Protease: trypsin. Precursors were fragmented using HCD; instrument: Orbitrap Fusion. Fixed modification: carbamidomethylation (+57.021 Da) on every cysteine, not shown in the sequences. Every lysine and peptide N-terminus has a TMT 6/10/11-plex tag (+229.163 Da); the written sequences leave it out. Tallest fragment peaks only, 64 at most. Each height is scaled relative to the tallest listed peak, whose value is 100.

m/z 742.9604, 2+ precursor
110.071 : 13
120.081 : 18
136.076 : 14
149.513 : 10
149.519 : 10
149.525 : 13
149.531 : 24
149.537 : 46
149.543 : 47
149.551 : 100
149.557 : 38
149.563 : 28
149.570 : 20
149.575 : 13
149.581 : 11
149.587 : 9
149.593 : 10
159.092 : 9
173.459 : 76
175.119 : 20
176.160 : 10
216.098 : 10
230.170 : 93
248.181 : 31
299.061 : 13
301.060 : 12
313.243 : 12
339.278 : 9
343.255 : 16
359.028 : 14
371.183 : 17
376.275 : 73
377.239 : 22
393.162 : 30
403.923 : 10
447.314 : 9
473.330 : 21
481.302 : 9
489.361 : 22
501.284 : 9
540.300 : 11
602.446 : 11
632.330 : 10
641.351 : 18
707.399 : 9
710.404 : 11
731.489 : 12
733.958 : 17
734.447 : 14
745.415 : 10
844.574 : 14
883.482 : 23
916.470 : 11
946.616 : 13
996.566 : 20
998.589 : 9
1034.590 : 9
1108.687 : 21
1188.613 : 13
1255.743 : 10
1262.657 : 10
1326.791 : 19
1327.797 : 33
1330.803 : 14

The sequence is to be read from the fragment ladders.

The 2+ precursor ion, m/z 742.9604, has neutral mass 1483.906 Da.

y ladder (C-terminus first), start = water + proton (19.018):
y1 376.275: +357.257 = K(+229.16)
y2 489.361: +113.086 = L/I
y3 602.446: +113.085 = L/I
y4 731.489: +129.043 = E
y5 844.574: +113.085 = L/I
y7 1108.687: +264.113 = maybe T + Y; order not shown
From the last y ion to the whole peptide (MH+): 376.23 = F with the terminal +229.16

The b series is read from the N-terminus and starts from a proton (1.007):
b1 377.239: +376.232 = F with the terminal +229.16
b2 540.300: +163.061 = Y
b3 641.351: +101.051 = T
b5 883.482: +242.131 = maybe E + L/I; order not shown
b6 996.566: +113.084 = L/I
Subtracting water and the last b ion from MH+: 470.34 = maybe K(+229.16) + L/I; order not shown

FYTIEILK, calculated mass 1483.906 Da, is the peptide that was matched. Note that the steps do not separate L from I.

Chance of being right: 0.99
Assignments: 120.081 = immonium F, 136.076 = immonium Y, 230.170 = tag ion, 376.275 = y1, 377.239 = b1, 489.361 = y2, 540.300 = b2, 602.446 = y3, 641.351 = b3, 731.489 = y4, 733.958 = precursor-H2O++, 734.447 = precursor-NH3++, 844.574 = y5, 883.482 = b5, 996.566 = b6, 1108.687 = y7